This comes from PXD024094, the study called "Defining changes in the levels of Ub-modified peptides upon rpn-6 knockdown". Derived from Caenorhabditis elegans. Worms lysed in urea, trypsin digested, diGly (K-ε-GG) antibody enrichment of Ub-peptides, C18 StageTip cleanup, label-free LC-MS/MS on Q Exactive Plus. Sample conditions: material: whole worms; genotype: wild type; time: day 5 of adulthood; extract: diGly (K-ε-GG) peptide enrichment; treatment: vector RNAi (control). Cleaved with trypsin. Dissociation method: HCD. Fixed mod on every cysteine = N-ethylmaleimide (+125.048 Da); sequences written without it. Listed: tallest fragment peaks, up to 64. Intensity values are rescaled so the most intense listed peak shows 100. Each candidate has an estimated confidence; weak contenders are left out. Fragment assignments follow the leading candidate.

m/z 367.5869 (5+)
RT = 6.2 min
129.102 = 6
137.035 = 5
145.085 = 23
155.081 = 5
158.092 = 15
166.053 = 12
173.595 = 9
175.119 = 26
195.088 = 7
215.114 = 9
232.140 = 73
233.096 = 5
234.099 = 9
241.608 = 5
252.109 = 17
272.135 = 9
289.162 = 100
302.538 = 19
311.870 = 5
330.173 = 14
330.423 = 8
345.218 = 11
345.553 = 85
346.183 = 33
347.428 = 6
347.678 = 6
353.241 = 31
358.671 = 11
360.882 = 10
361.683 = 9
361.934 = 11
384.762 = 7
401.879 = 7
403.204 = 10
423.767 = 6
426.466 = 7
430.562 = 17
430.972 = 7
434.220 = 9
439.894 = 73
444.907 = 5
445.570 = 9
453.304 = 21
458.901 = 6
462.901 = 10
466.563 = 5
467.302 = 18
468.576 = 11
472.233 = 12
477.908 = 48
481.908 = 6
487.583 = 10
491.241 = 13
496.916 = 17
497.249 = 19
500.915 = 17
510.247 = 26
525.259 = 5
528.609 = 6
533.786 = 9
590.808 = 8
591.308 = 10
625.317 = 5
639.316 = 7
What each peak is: 289.162 [y3], 232.140 [y2], 439.894 [b13+++], 477.908 [b14+++], 346.183 [y4], 175.119 [y1], 145.085 [y3++], 497.249 [b15+++ isotope], 496.916 [b15+++], 252.109 [b3], 158.092 [y1-NH3], 358.671 [b7++], 403.204 [y5], 173.595 [y4++], 272.135 [y3-NH3], 215.114 [y2-NH3], 234.099 [b3-H2O], 195.088 [int(GH)], 525.259 [b10-NH3++], 155.081 [int(PG)]
Rank 1: GGHNHGRPPRPPGNGGGGR
Assignment confidence: 0.90
Mods: none
Elemental formula: C74H116N34O22
Calculated monoisotopic mass: 1832.9003 Da
Precursor mass error: -1.2 ppm
Intensity explained: 50%
Bond coverage: 8 of 18
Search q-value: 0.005
Order not fixed by the main ion series: G1-H3, N4-R7, P8-G13